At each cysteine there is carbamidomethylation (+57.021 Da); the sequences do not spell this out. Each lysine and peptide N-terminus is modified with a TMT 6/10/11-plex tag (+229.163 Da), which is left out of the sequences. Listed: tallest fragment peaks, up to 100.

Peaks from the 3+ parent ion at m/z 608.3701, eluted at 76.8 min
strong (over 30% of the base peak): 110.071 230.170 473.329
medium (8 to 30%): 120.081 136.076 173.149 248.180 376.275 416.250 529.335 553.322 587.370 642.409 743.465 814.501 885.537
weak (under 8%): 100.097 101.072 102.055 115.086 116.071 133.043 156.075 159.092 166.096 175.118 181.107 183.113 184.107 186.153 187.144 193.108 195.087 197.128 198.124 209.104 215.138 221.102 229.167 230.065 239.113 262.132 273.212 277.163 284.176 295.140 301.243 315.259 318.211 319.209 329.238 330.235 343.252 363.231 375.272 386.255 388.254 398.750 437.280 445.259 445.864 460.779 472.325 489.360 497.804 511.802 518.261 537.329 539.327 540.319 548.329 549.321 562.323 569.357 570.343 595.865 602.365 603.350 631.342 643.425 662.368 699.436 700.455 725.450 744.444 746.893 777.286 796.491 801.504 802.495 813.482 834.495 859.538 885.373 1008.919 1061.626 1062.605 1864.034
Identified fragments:
376.28	y1+ +K
473.33	y2+ +P
587.37	y3+ +N
700.46	y4+ +I
801.50	y5+ +T
416.25	b1+ +W
529.34	b2+ +I
642.41	b3+ +L
743.47	b4+ +T
814.50	b5+ +A
885.54	b6+ +A
511.80	b7++ +H
562.32	b8++ +T
569.36	y3-H2O+
570.34	y3-NH3+
460.78	y6-H2O++
725.45	b4-H2O+
796.49	b5-H2O+
553.32	b8-H2O++
388.25	a1+
602.37	parent-H2O+++
181.11	int(AH-CO)
187.14	int(LT-CO)
197.13	int(LT-H2O)
209.10	int(AH)
215.14	int(LT)
221.10	int(HT-H2O)
239.11	int(HT)
110.07	imm H
159.09	imm W
230.17	whole tag
Peptide candidates:
1) WILTAAHTINPK (99%)
Precursor error: +0.8 ppm
From protein: Complement C1r subcomponent (C1R, A0A3Q1MGP1)
Protein positions: 510-521

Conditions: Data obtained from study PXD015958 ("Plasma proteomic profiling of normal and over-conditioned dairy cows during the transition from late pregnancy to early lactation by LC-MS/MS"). Sample: Bos taurus. Sample conditions: strain: Holstein; material: blood plasma. enzyme=trypsin. Spectra from Q Exactive Plus.